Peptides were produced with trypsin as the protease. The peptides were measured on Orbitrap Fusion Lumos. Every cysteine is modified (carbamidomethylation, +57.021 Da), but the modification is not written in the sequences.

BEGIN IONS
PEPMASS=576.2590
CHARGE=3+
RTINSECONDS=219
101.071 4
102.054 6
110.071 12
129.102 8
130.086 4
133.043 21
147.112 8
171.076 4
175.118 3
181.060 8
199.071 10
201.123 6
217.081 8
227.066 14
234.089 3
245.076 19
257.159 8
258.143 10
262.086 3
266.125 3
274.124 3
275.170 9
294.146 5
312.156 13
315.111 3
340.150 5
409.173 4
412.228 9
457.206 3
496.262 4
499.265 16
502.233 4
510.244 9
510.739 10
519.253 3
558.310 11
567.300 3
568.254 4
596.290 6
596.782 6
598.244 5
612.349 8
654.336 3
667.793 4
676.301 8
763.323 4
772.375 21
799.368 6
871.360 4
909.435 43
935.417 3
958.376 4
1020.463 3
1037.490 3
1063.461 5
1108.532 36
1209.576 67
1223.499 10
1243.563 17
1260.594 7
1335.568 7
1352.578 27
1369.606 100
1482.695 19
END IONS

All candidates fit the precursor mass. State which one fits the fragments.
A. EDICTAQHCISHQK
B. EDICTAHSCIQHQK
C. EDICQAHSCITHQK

A: EDICTAQHCISHQK. A count of matched b and y ions gives 15 for A, 11 for B and 8 for C.

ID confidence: very strong
Annotated peaks:
  1369.606 y11
  1209.576 y10
  909.435 y7
  1108.532 y9
  1352.578 y11-NH3
  772.375 y6
  133.043 immonium C(cam)
  1482.695 y12
  245.076 b2
  499.265 y4
  227.066 b2-H2O
  110.071 immonium H
  258.143 y2-NH3
  510.739 y8-NH3++
  275.170 y2
  510.244 y8-H2O++
  412.228 y3
  612.349 y5
  217.081 a2
  147.112 y1
  257.159 y2-H2O
  129.102 y1-H2O
  676.301 y11-H2O++
  596.782 y10-NH3++
  102.054 a1
  201.123 internal IS
  596.290 y10-H2O++
  799.368 y13++
  340.150 b3-H2O
  101.071 immonium Q
  130.086 y1-NH3
  1037.490 y8
  519.253 y8++
  1020.463 y8-NH3
  234.089 internal CT-CO
  274.124 internal IC
  266.125 internal QH
  457.206 y11+++
  262.086 internal CT